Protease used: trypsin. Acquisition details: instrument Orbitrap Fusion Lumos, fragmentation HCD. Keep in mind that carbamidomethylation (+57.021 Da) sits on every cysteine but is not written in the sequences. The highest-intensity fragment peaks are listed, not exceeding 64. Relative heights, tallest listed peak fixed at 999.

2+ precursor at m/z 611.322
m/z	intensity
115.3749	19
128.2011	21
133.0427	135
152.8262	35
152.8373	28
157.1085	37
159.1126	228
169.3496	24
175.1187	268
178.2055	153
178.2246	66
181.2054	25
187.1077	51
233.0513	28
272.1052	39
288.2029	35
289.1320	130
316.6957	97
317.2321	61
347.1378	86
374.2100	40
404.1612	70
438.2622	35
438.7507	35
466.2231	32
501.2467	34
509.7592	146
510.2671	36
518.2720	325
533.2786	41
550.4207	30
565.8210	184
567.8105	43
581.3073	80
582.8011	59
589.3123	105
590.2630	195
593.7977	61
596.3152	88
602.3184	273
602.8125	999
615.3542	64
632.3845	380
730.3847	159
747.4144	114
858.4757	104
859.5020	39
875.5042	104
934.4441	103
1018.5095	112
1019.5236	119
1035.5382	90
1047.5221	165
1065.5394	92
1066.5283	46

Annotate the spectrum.
* 175.1187 = y1 +R
* 288.2029 = y2 +I
* 632.3845 = y5 +STR
* 316.6957 = y5²⁺
* 747.4144 = y6 +D
* 374.2100 = y6²⁺
* 875.5042 = y7 +K
* 438.2622 = y7²⁺
* 1035.5382 = y8 +C
* 518.2720 = y8²⁺
* 567.8105 = y9²⁺ +V
* 187.1077 = b2 +SV
* 347.1378 = b3 +C
* 590.2630 = b5 +KD
* 934.4441 = b8 +STR
* 1047.5221 = b9 +I
* 157.1085 = y1-H2O
* 615.3542 = y5-NH3
* 730.3847 = y6-NH3
* 858.4757 = y7-NH3
* 1018.5095 = y8-NH3
* 509.7592 = y8-NH3²⁺
* 159.1126 = a2
* 602.3184 = prec-H2O²⁺
* 602.8125 = prec-NH3²⁺
* 289.1320 = internal CK
* 404.1612 = internal CKD
* 133.0427 = immonium C(cam)

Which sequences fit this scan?
SVCKDSTRIR
Chance of being right: 0.99